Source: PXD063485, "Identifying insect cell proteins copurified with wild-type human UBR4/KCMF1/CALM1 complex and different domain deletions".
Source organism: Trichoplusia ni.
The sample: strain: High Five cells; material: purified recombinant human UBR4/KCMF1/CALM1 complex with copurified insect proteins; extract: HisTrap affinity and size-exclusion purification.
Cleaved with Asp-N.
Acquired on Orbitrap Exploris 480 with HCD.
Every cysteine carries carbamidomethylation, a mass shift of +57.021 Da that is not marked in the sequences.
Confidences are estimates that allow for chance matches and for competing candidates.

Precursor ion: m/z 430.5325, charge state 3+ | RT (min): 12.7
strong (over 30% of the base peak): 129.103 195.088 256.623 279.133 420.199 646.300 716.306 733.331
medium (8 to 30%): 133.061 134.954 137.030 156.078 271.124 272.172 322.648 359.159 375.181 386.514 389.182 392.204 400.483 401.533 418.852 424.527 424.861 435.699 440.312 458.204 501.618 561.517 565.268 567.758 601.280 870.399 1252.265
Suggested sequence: HGPQHSMRPEN
Match probability: 99%
Modifications: none
Chemical formula: C52H80N20O17S
Calculated mass: 1288.5731 Da
Precursor error: +2.0 ppm
Bonds covered: 6 of 10
Protein: La-related protein 1-like (LOC113508673, A0A7E5X2W4)
Residues: 333-343
Organism: Trichoplusia ni
Measured neutral mass: 1288.576 Da
Termini: one end was not made by the enzyme
Residues whose order the peaks leave open: H1-G2, P3-Q4, M7-R8, P9-E10
Annotated peaks:
133.061: y(1)
195.088: b(2)
279.133: b(5)++
322.648: b(6)++
359.159: y(3)
375.181: SMR internal
392.204: a(4)
420.199: b(4)
424.527: precursor-H2O+++
424.861: precursor-NH3+++
435.699: y(7)++
567.758: y(10)-H2O++
646.300: y(5)
716.306: y(6)-NH3
733.331: y(6)
870.399: y(7)